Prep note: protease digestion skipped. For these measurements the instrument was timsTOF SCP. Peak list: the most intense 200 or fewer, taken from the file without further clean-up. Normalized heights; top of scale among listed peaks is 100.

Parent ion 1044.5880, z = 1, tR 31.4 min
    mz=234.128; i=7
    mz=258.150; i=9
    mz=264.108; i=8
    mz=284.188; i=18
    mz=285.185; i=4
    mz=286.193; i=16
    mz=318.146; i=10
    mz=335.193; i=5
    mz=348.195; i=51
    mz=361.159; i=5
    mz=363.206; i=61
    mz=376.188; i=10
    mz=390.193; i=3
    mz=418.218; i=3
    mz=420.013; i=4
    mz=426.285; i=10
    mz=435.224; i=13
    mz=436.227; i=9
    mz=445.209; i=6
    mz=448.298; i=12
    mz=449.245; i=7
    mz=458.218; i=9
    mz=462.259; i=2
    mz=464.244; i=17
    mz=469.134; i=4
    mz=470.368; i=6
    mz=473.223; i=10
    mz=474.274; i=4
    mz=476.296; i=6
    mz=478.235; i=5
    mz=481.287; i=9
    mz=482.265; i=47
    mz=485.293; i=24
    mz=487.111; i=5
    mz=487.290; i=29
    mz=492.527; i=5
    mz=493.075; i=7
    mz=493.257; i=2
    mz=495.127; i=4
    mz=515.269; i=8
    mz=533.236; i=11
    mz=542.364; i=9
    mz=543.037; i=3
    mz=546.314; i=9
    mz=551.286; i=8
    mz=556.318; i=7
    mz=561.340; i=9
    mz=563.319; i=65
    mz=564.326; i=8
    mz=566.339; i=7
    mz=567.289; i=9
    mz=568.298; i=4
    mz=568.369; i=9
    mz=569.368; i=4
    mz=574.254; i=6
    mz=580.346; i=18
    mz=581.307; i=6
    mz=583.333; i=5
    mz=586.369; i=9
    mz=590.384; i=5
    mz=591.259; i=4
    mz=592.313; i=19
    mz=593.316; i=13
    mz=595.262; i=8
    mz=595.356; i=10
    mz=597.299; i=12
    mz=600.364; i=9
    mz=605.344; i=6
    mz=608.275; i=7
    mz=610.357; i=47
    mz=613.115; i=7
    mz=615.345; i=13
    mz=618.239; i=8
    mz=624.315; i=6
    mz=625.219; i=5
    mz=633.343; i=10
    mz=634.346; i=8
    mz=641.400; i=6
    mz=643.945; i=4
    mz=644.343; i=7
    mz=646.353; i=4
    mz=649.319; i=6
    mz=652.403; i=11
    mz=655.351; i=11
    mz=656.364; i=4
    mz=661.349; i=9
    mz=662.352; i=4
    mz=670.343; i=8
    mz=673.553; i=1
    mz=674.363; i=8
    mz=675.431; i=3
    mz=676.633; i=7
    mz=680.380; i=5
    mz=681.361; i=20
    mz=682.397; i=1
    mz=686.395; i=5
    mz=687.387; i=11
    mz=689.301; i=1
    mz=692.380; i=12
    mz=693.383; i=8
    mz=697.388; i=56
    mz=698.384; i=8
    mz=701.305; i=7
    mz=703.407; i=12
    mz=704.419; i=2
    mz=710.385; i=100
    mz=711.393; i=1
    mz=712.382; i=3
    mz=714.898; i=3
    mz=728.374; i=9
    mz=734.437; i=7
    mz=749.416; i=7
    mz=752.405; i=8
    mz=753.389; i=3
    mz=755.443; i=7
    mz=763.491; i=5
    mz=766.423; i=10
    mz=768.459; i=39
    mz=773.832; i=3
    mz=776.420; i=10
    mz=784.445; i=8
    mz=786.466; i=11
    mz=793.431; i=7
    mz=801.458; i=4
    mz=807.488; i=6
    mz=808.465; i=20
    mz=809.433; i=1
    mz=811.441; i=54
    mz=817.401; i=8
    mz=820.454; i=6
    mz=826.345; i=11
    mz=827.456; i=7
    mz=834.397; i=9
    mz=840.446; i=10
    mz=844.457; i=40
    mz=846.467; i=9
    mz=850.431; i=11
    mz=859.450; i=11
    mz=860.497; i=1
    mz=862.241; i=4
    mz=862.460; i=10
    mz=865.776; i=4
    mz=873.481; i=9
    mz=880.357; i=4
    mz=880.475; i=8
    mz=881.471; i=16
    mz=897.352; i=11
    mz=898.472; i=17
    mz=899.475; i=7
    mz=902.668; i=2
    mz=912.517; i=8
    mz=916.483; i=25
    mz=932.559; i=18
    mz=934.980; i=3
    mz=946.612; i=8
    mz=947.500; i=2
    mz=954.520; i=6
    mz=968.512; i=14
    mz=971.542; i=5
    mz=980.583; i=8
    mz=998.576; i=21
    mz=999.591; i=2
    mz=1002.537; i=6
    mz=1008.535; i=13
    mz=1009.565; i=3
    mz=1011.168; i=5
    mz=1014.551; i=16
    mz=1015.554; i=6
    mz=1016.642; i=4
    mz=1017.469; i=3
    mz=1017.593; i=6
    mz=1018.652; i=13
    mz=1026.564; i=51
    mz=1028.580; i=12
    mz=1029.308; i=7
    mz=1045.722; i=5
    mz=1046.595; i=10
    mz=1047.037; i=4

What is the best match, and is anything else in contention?
SIFSKFTSK (99%)

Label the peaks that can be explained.
  335.193 y3
  348.195 b3
  363.206 FSK internal
  435.224 b4
  464.244 y4-H2O
  482.265 y4
  563.319 b5
  564.326 b5+i
  610.357 y5
  682.397 a6
  692.380 b6-H2O
  693.383 b6-H2O+i
  697.388 y6
  698.384 y6+i
  710.385 b6
  711.393 b6+i
  793.431 b7-H2O
  811.441 b7
  844.457 y7
  898.472 b8
  899.475 b8+i
  1026.564 parent-H2O

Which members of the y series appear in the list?
y3, y4, y5, y6 and y7.